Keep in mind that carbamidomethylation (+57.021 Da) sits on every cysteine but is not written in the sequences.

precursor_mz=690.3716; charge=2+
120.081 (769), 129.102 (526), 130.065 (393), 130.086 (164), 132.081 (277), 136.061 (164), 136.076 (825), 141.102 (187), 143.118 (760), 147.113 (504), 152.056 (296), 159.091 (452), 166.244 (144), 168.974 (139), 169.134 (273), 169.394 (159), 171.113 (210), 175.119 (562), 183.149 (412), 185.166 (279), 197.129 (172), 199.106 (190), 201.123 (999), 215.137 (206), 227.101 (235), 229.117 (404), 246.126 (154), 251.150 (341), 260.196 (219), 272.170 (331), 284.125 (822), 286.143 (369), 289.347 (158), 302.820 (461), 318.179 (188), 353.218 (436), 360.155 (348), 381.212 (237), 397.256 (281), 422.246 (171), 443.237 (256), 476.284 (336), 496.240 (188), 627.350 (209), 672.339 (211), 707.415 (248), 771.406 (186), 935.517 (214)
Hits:
1. [Gln->pyro-Glu]-QVGIDLVQM[Oxidation]HLK (very likely, 90%)
PTMs: cyclisation to pyroglutamate on the N-terminus and oxidation on M9
Molecular formula: C61H102N16O18S
Share of listed intensity explained: 20%
Bonds covered: 7 of 11
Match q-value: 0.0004
Measured neutral mass: 1378.729 Da
Residues whose order the peaks leave open: Q1-I4, Q8-M9
Peaks accounted for: 129.10 -> y1-18, 147.11 -> y1, 353.22 -> a4, 397.26 -> y3, 707.42 -> y6-64, 381.21 -> b4, 260.20 -> y2, 672.34 -> y5, 496.24 -> b5, 771.41 -> y6, 130.09 -> y1-17

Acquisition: Species listed for the study: Candida albicans and Proteus mirabilis HI4320. Recorded for this sample: strain: HI4320; medium: KBM cell culture medium; treatment: none (unconditioned medium); time: 5 h. Cleaved with trypsin. Mass spectrometer used: Q Exactive HF.